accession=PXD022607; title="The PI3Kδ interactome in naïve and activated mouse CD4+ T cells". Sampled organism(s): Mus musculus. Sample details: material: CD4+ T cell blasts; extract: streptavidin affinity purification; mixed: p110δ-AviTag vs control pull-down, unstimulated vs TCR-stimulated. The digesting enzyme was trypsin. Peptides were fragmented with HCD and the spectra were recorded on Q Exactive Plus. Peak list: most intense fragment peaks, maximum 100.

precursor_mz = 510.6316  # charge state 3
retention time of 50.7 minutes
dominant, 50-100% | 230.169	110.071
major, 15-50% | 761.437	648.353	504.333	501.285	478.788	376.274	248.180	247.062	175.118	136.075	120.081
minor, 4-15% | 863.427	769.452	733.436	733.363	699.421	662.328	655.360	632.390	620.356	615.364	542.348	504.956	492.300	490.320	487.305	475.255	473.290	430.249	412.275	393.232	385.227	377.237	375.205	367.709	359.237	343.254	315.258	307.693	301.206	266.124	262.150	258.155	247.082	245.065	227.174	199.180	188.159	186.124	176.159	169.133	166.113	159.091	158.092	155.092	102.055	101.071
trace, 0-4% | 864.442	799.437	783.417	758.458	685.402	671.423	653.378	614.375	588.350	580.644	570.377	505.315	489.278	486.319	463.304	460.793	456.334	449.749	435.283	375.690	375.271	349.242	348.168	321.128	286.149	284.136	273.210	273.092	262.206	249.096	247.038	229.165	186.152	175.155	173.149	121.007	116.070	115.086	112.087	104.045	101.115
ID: (+229.16)-AEAFLHQQK(+229.16)
Confidence: 0.99
Other candidates: nothing close
Formula: C64[13C]8H114N16[15N]2O18; Precursor error: -2.5 ppm; Share of listed intensity explained: 48%; Bond coverage: 8 of 8; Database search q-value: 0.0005; Source protein: NEDD4-binding protein 2-like 2 (N4bp2, F8VQG7); Residues: 1532-1540; Observed mass: 1528.873 Da; Order not fixed by the main ion series: none
Interpreted peaks: 376.274 = y1 +K(+229.16), 504.333 = y2 +Q, 632.390 = y3 +Q, 769.452 = y4 +H, 385.227 = y4++, 301.206 = b1 +(+229.16)-A, 430.249 = b2 +E, 501.285 = b3 +A, 648.353 = b4 +F, 761.437 = b5 +L, 449.749 = b6++ +H, 486.319 = y2-H2O, 487.305 = y2-NH3, 615.364 = y3-NH3, 273.210 = a1, 473.290 = a3, 620.356 = a4, 504.956 = p-NH3+++, 101.071 = imm. Q, 102.055 = imm. E, 110.071 = imm. H, 120.081 = imm. F, 230.169 = cleaved tag